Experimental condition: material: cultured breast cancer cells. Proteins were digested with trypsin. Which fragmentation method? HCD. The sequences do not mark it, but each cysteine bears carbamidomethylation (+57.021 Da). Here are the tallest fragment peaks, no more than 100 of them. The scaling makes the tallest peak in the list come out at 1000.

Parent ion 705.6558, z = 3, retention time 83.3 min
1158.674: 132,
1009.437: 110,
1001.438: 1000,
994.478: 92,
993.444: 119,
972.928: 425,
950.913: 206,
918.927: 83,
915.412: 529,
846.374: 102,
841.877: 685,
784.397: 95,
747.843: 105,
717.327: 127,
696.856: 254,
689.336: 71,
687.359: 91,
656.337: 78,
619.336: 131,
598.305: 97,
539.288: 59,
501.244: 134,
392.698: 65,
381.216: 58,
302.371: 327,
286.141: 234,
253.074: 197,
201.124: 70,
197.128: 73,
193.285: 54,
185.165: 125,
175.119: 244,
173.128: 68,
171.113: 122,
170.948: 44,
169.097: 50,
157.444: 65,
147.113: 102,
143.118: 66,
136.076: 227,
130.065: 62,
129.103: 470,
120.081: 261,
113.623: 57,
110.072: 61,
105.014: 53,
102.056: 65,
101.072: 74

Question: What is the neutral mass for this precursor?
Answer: That works out to 2113.946 Da: (m/z − 1.00728) × 3.

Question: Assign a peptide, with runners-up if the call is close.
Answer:
* IGDFGMTRDIYETDYYR [high]

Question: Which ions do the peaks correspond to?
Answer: imm E at 102.056, imm F at 120.081, imm Y at 136.076, a2 at 143.118, b2 at 171.113, y1 at 175.119, b3 at 286.141, y3 at 501.244, y5 at 717.327, y11²⁺ at 747.843, y13²⁺ at 841.877, y6 at 846.374, y14²⁺ at 915.412, y15²⁺ at 972.928, b9 at 993.444, y16²⁺ at 1001.438, y7 at 1009.437

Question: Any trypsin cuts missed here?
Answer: The sequence shows 1: after R8.

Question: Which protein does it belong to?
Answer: Insulin receptor (INSR, P06213), residues 1175 to 1191 (shared; other genes: 1).

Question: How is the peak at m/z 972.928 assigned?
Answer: That peak, m/z 972.928, is y15²⁺: the last 15 residues (DFGMTRDIYETDYYR), charge 2+.

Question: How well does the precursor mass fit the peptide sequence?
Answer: The error is +1.9 ppm, given a calculated m/z of 705.6544.